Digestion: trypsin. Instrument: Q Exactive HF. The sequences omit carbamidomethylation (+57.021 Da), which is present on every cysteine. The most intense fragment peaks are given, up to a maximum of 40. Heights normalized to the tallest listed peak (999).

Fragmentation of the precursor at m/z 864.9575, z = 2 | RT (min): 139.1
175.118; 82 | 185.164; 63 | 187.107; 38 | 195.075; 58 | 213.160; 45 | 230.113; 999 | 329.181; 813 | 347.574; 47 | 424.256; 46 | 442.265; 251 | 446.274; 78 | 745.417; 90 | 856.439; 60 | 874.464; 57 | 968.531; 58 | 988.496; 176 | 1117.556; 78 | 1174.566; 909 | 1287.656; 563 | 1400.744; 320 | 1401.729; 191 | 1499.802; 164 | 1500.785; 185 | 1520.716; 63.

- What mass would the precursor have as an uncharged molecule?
  1727.900 Da = 2 × (m/z − 1.00728).

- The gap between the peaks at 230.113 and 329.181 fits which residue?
  The gap is 99.068, which matches valine (V), residue mass 99.068.

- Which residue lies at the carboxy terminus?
  Arginine (R)

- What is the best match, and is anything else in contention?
  TQVILGENEGIESALR
Match probability: 90%
Runners-up: TQVLLGENEGIESALR, probability 10%

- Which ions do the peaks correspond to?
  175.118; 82 y1 | 185.164; 63 internal VI-CO | 187.107; 38 unassigned | 195.075; 58 unassigned | 213.160; 45 internal VI | 230.113; 999 b2 | 329.181; 813 b3 | 347.574; 47 unassigned | 424.256; 46 b4-H2O | 442.265; 251 b4 | 446.274; 78 y4 | 745.417; 90 y7 | 856.439; 60 precursor-NH3++ | 874.464; 57 y8 | 968.531; 58 unassigned | 988.496; 176 y9 | 1117.556; 78 y10 | 1174.566; 909 y11 | 1287.656; 563 y12 | 1400.744; 320 y13 | 1401.729; 191 unassigned | 1499.802; 164 y14 | 1500.785; 185 unassigned | 1520.716; 63 unassigned.

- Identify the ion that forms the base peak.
  Identity of m/z 230.113: b2 - the first 2 residues (TQ), charge 1+.

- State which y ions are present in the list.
  y1, y4, y7, y8, y9, y10, y11, y12, y13 and y14.

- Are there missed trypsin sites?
  No, none.

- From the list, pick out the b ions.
  b2, b3 and b4.